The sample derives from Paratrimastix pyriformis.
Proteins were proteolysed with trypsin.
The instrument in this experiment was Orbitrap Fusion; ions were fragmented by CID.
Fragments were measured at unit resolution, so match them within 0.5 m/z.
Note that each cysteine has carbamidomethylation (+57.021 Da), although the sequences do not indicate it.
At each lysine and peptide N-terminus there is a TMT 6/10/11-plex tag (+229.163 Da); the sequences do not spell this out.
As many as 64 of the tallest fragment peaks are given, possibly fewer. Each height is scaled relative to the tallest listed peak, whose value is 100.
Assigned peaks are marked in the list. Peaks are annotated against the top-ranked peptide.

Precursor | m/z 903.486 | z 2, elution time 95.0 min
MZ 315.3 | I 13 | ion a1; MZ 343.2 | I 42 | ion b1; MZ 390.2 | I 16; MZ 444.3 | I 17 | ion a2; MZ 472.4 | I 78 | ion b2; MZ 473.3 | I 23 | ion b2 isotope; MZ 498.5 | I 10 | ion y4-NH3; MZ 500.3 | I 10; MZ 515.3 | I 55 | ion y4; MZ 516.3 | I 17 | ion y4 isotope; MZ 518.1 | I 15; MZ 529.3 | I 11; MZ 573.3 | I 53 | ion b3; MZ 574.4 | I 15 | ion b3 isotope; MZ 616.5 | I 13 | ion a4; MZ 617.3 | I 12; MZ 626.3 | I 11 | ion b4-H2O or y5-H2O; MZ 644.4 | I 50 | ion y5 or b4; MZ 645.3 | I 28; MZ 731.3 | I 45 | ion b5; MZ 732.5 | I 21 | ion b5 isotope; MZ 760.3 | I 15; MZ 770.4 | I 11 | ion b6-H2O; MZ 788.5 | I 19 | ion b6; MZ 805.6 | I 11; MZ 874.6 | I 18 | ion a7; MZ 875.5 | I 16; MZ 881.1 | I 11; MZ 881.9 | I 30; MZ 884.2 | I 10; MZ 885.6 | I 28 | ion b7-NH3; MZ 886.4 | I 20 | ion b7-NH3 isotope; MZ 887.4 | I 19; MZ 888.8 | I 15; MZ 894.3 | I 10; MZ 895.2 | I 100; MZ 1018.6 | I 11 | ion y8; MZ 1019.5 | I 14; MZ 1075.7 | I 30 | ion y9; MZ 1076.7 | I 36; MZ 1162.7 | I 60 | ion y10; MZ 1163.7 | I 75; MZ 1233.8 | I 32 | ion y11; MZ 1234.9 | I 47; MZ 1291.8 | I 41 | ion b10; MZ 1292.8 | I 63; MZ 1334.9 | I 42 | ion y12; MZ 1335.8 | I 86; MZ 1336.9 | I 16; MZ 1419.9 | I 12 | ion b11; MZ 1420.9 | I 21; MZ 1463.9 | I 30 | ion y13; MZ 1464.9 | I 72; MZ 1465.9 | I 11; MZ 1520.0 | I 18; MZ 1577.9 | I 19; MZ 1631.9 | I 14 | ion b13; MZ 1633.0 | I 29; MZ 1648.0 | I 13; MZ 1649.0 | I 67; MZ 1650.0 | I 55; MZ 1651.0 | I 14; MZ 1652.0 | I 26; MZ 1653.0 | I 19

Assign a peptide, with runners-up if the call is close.
LETASGNPYEQVIR - firm

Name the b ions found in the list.
b1, b2, b3, b5, b6, b10, b11 and b13.

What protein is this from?
E3 ubiquitin-protein ligase RGLG5 (PAPYR_5391, A0ABQ8UHZ7), residues 69 to 82.